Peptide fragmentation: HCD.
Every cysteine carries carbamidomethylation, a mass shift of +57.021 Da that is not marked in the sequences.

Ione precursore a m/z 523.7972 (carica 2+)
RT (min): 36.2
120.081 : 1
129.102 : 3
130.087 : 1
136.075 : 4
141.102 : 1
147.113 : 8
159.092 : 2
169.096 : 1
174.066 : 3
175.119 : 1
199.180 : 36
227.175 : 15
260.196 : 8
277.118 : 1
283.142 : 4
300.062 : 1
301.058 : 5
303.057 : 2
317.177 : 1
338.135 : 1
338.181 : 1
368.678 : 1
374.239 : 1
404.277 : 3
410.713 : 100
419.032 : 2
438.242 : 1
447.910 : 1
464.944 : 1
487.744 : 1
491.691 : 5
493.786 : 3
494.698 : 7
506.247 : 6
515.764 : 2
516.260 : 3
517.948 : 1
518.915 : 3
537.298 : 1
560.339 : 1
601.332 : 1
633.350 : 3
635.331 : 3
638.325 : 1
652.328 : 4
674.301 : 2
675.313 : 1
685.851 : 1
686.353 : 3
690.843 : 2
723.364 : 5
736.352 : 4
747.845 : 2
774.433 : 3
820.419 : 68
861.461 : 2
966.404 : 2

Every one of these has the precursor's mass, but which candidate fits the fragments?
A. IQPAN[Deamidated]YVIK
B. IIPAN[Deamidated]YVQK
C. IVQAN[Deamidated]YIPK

Choice B (IIPAN[Deamidated]YVQK). Count of matched b and y ions: 2 for A, 8 for B and 2 for C.

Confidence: 0.98
Assigned peaks:
y_1-H2O+ 129.102
y_1-NH3+ 130.087
immonium Y 136.075
int PA-CO 141.102
y_1+ 147.113
int PA 169.096
a_2+ 199.180
b_2+ 227.175
y_3+ 374.239
y_7++ 410.713
y_4+ 537.298
y_5+ 652.328
y_6+ 723.364
y_7+ 820.419